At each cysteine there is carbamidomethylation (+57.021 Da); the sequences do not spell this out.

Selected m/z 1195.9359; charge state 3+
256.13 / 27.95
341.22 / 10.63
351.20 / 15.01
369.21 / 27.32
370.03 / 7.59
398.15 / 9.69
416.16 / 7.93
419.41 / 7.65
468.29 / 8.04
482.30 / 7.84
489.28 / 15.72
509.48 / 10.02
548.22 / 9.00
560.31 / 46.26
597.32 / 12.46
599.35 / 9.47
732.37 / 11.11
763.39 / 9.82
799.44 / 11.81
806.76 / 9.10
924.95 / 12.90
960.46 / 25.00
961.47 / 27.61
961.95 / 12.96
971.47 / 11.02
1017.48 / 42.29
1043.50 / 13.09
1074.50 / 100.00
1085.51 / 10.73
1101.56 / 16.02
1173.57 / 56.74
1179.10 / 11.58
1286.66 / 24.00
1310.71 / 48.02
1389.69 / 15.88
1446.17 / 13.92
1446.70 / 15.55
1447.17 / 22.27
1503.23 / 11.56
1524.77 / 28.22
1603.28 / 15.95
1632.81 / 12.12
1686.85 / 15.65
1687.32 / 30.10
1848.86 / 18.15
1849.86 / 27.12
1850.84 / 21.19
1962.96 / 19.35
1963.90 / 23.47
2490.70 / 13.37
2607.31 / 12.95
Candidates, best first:
1. VIPASLLDESTVFHIN[Deamidated]PCGTFIVGGPMGDAGVTGR (likely, 75%)
2. VIPASLLDESTVFHINPCGTFIVGGPMGDAGVTGR via the M+1 peak (unlikely, 5%)
The 1 Da shift has two readings: isotope or deamidation.
Observed mass: 3584.786 Da
Identified fragments for the leading candidate:
1074.50: y12
1173.57: y13
560.31: y6
1017.48: y11
1687.32: y33^2+
256.13: PAS internal
961.47: y10 13C
369.21: IPAS internal
1849.86: y19 13C
960.46: y10
1286.66: y14
1963.90: y20
1848.86: y19
1603.28: y31^2+
489.28: y5
924.95: y19^2+
1503.23: y29^2+
732.37: y8
468.29: b5
482.30: PASLL internal

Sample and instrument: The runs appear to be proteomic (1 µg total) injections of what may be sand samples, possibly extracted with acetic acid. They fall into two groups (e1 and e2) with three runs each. Proteolysis was carried out with trypsin. Fragmentation technique: HCD.